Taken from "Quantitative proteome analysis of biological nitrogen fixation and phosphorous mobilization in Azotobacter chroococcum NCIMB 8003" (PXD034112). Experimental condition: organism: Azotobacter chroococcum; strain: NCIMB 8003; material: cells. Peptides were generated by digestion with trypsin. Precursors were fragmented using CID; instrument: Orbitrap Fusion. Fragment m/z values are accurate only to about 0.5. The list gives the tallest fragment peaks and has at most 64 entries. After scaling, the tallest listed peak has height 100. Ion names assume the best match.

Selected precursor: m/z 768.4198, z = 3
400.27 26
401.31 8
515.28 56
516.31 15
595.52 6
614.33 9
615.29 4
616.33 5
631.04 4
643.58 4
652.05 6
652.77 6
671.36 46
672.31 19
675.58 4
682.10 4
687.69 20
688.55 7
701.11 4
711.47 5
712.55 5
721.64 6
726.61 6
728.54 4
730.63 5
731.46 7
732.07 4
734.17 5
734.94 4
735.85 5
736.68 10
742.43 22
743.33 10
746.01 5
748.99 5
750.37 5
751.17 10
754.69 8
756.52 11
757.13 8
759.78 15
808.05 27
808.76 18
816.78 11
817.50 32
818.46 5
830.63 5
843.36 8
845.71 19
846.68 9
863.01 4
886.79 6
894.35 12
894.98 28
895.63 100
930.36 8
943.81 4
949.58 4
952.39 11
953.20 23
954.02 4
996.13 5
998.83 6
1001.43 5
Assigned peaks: 400.27: y3; 401.31: y3 isotope; 515.28: y4; 516.31: y4 isotope; 614.33: y5; 615.29: y5 isotope; 616.33: b11++; 671.36: y6; 672.31: y6 isotope; 687.69: b13++; 742.43: y7; 808.05: b16-H2O++; 843.36: y8; 845.71: b17++; 894.98: b18++; 952.39: b19++; 1001.43: y10
Best hit: HPKPAPDVYLLAASTAGVDPQR
Reliability: confident, 99%
PTMs: none; Calculated mass: 2302.2070 Da; Error: +13.3 ppm; Bonds covered: 9 of 21; Order taken from the database: H1-L11, P20-R22